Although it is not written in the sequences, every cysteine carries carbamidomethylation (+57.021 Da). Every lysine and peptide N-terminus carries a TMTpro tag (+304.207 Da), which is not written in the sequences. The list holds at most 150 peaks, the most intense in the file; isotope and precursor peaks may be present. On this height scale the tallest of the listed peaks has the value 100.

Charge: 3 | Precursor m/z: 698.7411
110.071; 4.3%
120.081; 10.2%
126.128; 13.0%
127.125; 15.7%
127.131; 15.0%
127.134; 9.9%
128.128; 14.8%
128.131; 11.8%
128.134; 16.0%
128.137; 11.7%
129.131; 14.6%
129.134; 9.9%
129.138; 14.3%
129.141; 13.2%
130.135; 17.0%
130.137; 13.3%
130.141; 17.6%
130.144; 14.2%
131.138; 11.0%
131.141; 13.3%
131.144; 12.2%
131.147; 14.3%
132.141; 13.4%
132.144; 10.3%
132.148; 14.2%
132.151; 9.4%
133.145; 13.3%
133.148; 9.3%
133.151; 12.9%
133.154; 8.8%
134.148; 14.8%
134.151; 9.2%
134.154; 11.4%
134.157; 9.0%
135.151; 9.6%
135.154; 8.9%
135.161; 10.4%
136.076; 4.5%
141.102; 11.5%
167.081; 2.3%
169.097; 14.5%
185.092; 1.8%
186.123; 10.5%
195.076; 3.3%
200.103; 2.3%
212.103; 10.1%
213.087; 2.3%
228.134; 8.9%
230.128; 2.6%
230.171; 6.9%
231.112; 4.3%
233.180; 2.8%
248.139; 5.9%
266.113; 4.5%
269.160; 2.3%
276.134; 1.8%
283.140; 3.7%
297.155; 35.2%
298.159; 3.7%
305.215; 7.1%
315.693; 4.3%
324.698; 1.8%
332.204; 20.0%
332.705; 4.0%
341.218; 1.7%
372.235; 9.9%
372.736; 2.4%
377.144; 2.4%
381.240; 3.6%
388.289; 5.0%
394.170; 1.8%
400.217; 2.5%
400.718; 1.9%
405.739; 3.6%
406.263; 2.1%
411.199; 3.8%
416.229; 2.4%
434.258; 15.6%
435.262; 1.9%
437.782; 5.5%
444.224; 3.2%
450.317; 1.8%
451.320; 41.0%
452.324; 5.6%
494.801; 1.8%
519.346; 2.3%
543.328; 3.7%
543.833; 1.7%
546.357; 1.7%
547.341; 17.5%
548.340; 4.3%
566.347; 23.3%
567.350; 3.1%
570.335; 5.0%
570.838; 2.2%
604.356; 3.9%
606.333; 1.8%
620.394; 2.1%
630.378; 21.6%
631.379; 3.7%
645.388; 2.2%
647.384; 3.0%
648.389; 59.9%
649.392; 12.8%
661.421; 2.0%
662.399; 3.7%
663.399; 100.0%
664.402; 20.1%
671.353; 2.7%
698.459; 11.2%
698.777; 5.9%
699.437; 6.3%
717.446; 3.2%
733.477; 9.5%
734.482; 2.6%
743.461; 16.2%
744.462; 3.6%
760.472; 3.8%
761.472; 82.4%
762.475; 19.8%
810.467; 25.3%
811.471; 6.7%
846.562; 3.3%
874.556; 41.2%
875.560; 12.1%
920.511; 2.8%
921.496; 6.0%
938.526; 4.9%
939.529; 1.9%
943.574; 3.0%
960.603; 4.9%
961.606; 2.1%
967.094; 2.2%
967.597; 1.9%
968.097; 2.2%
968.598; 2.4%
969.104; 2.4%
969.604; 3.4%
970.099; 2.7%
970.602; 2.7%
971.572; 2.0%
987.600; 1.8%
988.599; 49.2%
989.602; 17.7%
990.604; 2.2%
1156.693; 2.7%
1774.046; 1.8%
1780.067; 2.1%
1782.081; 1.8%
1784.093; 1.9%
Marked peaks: y1+ +K 451.320, y2+ +D 566.347, y3+ +P 663.399, y3++ 332.204, y4+ +F 810.467, y4++ 405.739, y5+ +Q 938.526, b1+ +E 434.258, b2+ +I 547.341, b3+ +T 648.389, b4+ +I 761.472, b5+ +I 874.556, b6+ +N 988.599, b8+ +PA 1156.693, y2-H2O+ 548.340, y3-H2O+ 645.388, y5-H2O+ 920.511, y5-NH3+ 921.496, b3-H2O+ 630.378, b4-H2O+ 743.461, b6-NH3+ 971.572, a1+ 406.263, a2+ 519.346, a3+ 620.394, a4+ 733.477, a5+ 846.562, a6+ 960.603, int(PA-CO) 141.102, int(PA) 169.097, int(PD-CO) 185.092, int(AQ) 200.103, int(NP) 212.103, int(PD) 213.087, int(IN) 228.134, int(QF-CO) 248.139, int(QF) 276.134, int(NPA) 283.140, int(PAQ) 297.155, int(IIN) 341.218, int(NPAQ) 411.199, int(PAQF) 444.224, imm(F) 120.081, intact tag 305.215, reporter 126.128, reporter 127.125, reporter 127.131, reporter 127.134, reporter 128.128, reporter 128.131, reporter 128.134, reporter 128.137, reporter 129.131, reporter 129.134, reporter 129.138, reporter 129.141, reporter 130.135, reporter 130.137, reporter 130.141, reporter 130.144, reporter 131.138, reporter 131.141, reporter 131.144, reporter 131.147, reporter 132.141, reporter 132.144, reporter 132.148, reporter 132.151, reporter 133.145, reporter 133.148, reporter 133.151, reporter 133.154, reporter 134.148, reporter 134.151, reporter 134.154, reporter 134.157, reporter 135.151, reporter 135.154, reporter 135.161, int(PAQ) 13C 298.159, y3++ 13C 332.705, b1+ 13C 435.262, y1+ 13C 452.324, y2+ 13C 567.350, b3-H2O+ 13C 631.379, b3+ 13C 649.392, y3+ 13C 664.402, a4+ 13C 734.482, b4-H2O+ 13C 744.462, b4+ 13C 762.475, y4+ 13C 811.471, b5+ 13C 875.560, y5+ 13C 939.529, a6+ 13C 961.606, b6+ 13C 989.602, b6+ 13C2 990.604
Peptide: EITIINPAQFPDK
Probability correct: 99%
Mods: only the fixed ones
Intensity explained: 87%
Bonds covered: 11 of 12
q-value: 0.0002
Protein: Translation factor GUF1, mitochondrial (GUF1, Q8N442)
Taxon: Homo sapiens
Precursor neutral mass: 2093.201 Da

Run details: organism=Homo sapiens. Recorded for this sample: material: cells. Peptides were produced with trypsin as the protease. The spectra were recorded with HCD fragmentation.